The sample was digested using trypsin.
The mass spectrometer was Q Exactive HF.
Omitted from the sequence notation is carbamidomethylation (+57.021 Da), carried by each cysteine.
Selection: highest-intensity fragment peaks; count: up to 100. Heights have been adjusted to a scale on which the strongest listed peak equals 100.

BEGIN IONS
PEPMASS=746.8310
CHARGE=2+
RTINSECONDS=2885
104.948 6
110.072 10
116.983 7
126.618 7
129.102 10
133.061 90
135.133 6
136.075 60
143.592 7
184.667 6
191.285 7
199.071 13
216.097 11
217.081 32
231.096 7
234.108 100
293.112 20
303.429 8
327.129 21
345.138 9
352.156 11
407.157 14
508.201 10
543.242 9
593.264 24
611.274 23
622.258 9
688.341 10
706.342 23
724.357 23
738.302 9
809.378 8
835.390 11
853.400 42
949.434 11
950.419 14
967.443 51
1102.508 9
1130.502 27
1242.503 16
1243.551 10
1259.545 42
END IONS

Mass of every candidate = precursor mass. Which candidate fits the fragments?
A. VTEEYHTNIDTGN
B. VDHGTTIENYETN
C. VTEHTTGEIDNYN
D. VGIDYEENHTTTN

Candidate B, VDHGTTIENYETN. Matched b and y fragment ions: 1 for A, 9 for B, 1 for C and 3 for D.

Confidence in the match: confident
Explained peaks:
imm. H	110.072
y1	133.061
imm. Y	136.075
y2-H2O	216.097
y2-NH3	217.081
internal-ET	231.096
y2	234.108
internal-YE	293.112
y3-H2O	345.138
b3	352.156
y4-H2O	508.201
b6-H2O	593.264
b6	611.274
b7-H2O	706.342
b7	724.357
b8-H2O	835.390
b8	853.400
b9-H2O	949.434
b9-NH3	950.419
b9	967.443
a10	1102.508
b10	1130.502
b11	1259.545